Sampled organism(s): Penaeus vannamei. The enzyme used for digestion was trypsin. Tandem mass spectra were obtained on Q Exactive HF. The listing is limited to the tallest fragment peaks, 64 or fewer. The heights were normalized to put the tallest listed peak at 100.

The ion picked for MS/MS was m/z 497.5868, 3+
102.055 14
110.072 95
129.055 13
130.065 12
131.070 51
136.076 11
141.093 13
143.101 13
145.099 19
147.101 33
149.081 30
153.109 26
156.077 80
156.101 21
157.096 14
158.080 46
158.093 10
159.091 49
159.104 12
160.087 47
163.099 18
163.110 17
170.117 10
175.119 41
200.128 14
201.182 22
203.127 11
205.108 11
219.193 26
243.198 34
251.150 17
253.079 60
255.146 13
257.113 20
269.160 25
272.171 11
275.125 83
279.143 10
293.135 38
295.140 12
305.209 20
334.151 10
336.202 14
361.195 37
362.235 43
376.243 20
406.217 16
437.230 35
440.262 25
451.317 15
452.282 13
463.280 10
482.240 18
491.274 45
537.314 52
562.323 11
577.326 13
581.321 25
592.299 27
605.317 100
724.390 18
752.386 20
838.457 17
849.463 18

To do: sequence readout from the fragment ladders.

Precursor m/z 497.5868, charge 3+, neutral mass 1489.739 Da.

y fragments, read from the C-terminus, starting with one water and one proton (19.018):
y1 156.077: +137.059 = H
y2 293.135: +137.058 = H
y3 406.217: +113.082 = L/I
y4 592.299: +186.082 = W
From the final y ion to the whole peptide (MH+): 898.45 = a gap, left open

b ladder as read from the N-terminus, with a proton (1.007) as the base:
b1 362.235: +361.228 = G with the terminal +304.21
b2 491.274: +129.039 = E
b3 605.317: +114.043 = N
b4 752.386: +147.069 = F

Between the cleavages of b 752.386 and y 592.299, by the precursor mass: 147.07 = F

Match = (+304.21)-GENFFWIHH, mass (calc.) = 1489.741 Da. The masses do not tell L from I, so that choice is not read from the ladders.

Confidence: 99%
Peak assignments: 156.077: y1, 293.135: y2, 406.217: y3, 592.299: y4, 362.235: b1, 491.274: b2, 605.317: b3, 752.386: b4, 275.125: y2-H2O, 463.280: a2, 577.326: a3, 724.390: a4, 437.230: internal WIH, 102.055: Imm-E, 110.072: Imm-H, 159.091: Imm-W, 305.209: cleaved tag